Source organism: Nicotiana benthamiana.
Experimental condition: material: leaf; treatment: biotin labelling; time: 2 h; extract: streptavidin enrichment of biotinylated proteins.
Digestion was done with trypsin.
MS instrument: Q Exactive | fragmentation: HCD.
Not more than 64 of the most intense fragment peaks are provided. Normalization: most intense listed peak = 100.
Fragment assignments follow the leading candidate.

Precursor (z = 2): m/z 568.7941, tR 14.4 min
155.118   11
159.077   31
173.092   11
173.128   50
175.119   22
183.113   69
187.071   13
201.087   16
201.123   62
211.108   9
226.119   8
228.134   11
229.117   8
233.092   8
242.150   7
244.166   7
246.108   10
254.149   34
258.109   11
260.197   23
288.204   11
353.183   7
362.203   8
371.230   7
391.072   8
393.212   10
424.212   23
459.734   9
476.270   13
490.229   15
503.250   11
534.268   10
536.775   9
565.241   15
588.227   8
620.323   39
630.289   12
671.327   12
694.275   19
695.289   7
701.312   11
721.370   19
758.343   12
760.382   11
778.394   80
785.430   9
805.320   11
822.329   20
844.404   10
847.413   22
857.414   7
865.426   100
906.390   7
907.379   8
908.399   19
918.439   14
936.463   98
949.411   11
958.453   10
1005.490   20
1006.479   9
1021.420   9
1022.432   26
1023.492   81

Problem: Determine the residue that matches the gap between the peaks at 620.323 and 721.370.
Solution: The distance between the peaks is 101.047, which fits the residue mass of threonine (T), 101.048.

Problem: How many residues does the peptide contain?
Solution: 12 amino acid residues.

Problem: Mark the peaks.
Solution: 260.197 = y2, 476.270 = y4, 620.323 = y6, 721.370 = y7, 778.394 = y8, 865.426 = y9, 936.463 = y10, 1023.492 = y11, 201.123 = b2, 371.230 = y3-18, 760.382 = y8-18, 847.413 = y9-18, 424.212 = y9-18^2, 459.734 = y10-18^2, 1005.490 = y11-18, 503.250 = y11-18^2, 183.113 = b2-18, 254.149 = b3-18, 173.128 = a2, 244.166 = a3, 159.077 = internal SA, 246.108 = internal SAS

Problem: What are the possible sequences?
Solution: LSASGTGSSEIK, 0.99

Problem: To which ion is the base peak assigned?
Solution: The m/z 865.426 peak is y9, meaning the last 9 residues (SGTGSSEIK), charge 1+.

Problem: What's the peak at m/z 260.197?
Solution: The identity of the m/z 260.197 peak is y2: the last 2 residues (IK), charge 1+.

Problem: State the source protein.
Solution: AP-4 complex subunit epsilon (LOC104229978, A0A1U7X3G4, Nicotiana sylvestris), residues 707 to 718 (shared; other genes: 2).